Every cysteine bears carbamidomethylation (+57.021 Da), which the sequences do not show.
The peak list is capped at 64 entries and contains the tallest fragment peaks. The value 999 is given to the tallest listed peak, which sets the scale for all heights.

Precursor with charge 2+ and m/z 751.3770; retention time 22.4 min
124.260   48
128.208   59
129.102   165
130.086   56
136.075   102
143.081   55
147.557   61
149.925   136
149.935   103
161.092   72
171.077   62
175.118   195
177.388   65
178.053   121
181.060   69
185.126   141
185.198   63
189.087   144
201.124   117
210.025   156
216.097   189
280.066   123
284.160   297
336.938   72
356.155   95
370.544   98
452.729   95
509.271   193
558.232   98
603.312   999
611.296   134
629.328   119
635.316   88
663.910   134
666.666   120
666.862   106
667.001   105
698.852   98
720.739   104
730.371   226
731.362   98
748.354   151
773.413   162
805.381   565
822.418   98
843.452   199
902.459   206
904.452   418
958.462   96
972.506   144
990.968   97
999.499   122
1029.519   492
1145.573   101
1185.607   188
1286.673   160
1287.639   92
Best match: SQTGVGELTTQNTR[Label:13C(6)15N(4)] - confident, 99%
Modifications: a heavy SILAC label on R14; Formula: C53[13C]6H102N16[15N]4O25; Monoisotopic mass: 1500.7408 Da; Backbone bonds with an ion: 8 of 13; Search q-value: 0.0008
Annotation:
124.260   48 "?"
128.208   59 "?"
129.102   165 "?"
130.086   56 "?"
136.075   102 "?"
143.081   55 "?"
147.557   61 "?"
149.925   136 "?"
149.935   103 "?"
161.092   72 "?"
171.077   62 "?"
175.118   195 "?"
177.388   65 "?"
178.053   121 "?"
181.060   69 "?"
185.126   141 "y1"
185.198   63 "?"
189.087   144 "?"
201.124   117 "?"
210.025   156 "?"
216.097   189 "b2"
280.066   123 "?"
284.160   297 "?"
336.938   72 "?"
356.155   95 "b4-H2O"
370.544   98 "?"
452.729   95 "?"
509.271   193 "?"
558.232   98 "?"
603.312   999 "?"
611.296   134 "?"
629.328   119 "y5"
635.316   88 "y12-NH3 2+"
663.910   134 "?"
666.666   120 "?"
666.862   106 "?"
667.001   105 "?"
698.852   98 "y13-H2O 2+"
720.739   104 "?"
730.371   226 "y6"
731.362   98 "?"
748.354   151 "?"
773.413   162 "?"
805.381   565 "?"
822.418   98 "?"
843.452   199 "y7"
902.459   206 "?"
904.452   418 "?"
958.462   96 "?"
972.506   144 "y8"
990.968   97 "?"
999.499   122 "?"
1029.519   492 "y9"
1145.573   101 "?"
1185.607   188 "y11"
1286.673   160 "y12"
1287.639   92 "?"

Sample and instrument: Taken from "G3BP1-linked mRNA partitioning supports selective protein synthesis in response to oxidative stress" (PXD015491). The sample was prepared from Homo sapiens. SILAC (13C6-Arg, D4-Lys); APEX-G3BP1 or empty-vector APEX biotin-tyramide/H2O2 proximity labelling; streptavidin bead pull-down; light and heavy pull-downs mixed; Orbitrap Fusion Lumos LC-MS/MS. Recorded for this sample: strain: PC-3; material: cells; extract: streptavidin pull-down of APEX-biotinylated proteins; silac mix: light empty-vector APEX control and heavy APEX-G3BP1. The digest was prepared with trypsin. Mass spectrometer Orbitrap Fusion Lumos, fragmentation HCD.